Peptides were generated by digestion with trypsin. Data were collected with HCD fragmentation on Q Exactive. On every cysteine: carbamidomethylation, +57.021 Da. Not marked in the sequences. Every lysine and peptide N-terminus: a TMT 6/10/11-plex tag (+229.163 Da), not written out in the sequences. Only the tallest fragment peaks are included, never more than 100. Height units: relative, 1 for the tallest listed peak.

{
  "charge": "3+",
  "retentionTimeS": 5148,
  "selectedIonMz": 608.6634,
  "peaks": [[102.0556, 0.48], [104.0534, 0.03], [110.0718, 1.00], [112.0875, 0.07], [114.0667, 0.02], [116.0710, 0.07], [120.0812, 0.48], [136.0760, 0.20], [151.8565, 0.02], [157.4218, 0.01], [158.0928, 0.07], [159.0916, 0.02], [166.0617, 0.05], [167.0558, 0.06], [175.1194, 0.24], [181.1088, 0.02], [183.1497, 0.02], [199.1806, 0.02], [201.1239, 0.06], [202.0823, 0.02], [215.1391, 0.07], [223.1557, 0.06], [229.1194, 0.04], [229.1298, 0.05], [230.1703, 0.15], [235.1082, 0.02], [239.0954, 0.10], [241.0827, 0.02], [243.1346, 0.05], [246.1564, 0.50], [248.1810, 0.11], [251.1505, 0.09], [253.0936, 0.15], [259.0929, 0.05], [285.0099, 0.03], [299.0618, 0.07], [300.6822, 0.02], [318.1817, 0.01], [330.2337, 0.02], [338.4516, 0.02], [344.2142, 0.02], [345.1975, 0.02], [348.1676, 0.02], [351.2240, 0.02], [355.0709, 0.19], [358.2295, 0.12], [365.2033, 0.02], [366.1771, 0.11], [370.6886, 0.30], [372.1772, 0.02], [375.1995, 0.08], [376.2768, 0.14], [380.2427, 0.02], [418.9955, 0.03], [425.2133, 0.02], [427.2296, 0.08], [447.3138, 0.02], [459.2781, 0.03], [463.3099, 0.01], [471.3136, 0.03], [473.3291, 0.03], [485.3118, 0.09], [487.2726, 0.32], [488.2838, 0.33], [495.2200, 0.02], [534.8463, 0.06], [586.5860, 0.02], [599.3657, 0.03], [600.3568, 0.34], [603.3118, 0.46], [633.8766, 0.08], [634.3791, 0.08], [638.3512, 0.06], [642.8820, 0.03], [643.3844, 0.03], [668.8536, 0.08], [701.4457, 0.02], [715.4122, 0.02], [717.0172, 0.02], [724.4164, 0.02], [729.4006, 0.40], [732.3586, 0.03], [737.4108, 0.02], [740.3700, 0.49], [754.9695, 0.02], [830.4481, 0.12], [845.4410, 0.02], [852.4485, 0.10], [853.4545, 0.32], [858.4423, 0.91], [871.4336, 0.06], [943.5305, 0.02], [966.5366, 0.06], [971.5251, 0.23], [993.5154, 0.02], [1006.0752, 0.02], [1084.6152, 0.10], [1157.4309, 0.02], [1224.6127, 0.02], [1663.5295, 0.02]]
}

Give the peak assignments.
imm(E) = 102.0556; imm(H) = 110.0718; imm(R-17) = 112.0875; y1-17 = 158.0928; y1 = 175.1194; int DL-28 = 201.1239; int EL-28 = 215.1391; int LH-28 = 223.1557; int DL = 229.1194; y2-17 = 229.1298; intact tag = 230.1703; int EE-18 = 241.0827; int EL = 243.1346; y2 = 246.1564; int LH = 251.1505; int HD = 253.0936; int EE = 259.0929; a1 = 330.2337; b1 = 358.2295; int LHD = 366.1771; y6^2 = 370.6886; int ELE = 372.1772; y3 = 375.1995; y7^2 = 427.2296; a2 = 459.2781; b2 = 487.2726; y4 = 488.2838; int HDLE = 495.2200; b3 = 600.3568; y5 = 603.3118; b9^2 = 668.8536; b4 = 729.4006; y6 = 740.3700; a5 = 830.4481; y7 = 853.4545; b5 = 858.4423; a6 = 943.5305; y8 = 966.5366; b6 = 971.5251; b7 = 1084.6152

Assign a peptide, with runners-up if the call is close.
* QELEEILHDLEAR: 0.99

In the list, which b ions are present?
b1, b2, b3, b4, b5, b6, b7 and b9.

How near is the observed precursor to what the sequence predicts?
Compared with the calculated m/z (608.6615), the error amounts to +3.1 ppm.

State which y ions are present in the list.
y1, y2, y3, y4, y5, y6, y7 and y8.

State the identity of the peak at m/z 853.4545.
m/z 853.4545 is due to y7, that is, the last 7 residues (LHDLEAR), charge 1+.